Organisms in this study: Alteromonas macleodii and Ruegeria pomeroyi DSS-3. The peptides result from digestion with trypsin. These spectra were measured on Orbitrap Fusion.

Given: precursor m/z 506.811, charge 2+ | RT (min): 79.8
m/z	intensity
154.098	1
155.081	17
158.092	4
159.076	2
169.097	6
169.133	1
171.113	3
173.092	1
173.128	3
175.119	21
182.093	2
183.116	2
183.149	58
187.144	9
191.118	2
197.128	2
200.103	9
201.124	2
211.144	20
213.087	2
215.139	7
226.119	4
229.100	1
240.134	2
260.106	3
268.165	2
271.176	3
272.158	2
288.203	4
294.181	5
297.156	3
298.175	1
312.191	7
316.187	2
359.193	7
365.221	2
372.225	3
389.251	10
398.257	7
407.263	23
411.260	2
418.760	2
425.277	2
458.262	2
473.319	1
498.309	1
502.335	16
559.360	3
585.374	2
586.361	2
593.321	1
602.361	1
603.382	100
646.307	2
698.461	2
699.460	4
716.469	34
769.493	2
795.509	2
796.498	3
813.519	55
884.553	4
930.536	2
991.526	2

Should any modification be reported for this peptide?
Modifications to report: none.

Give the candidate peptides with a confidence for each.
GAAPITLTLR [99%]

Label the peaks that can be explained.
158.092 y1-NH3; 169.097 int. AP; 175.119 y1; 182.093 b3-H2O; 183.149 int. PI-CO; 187.144 int. IT-CO; 197.128 int. IT-H2O; 200.103 b3; 211.144 int. PI; 215.139 int. IT; 240.134 int. AAP; 271.176 y2-NH3; 288.203 y2; 294.181 int. PIT-H2O; 297.156 b4; 298.175 int. TLT-H2O; 312.191 int. PIT; 316.187 int. TLT; 372.225 y3-NH3; 389.251 y3; 398.257 y7-H2O++; 407.263 y7++; 425.277 int. PITL; 502.335 y4; 585.374 y5-H2O; 586.361 y5-NH3; 603.382 y5; 698.461 y6-H2O; 716.469 y6; 795.509 y7-H2O; 796.498 y7-NH3; 813.519 y7; 884.553 y8

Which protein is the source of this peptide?
Penicillin amidase family protein (SPO2078, Q5LRP7, Ruegeria pomeroyi), residues 371 to 380.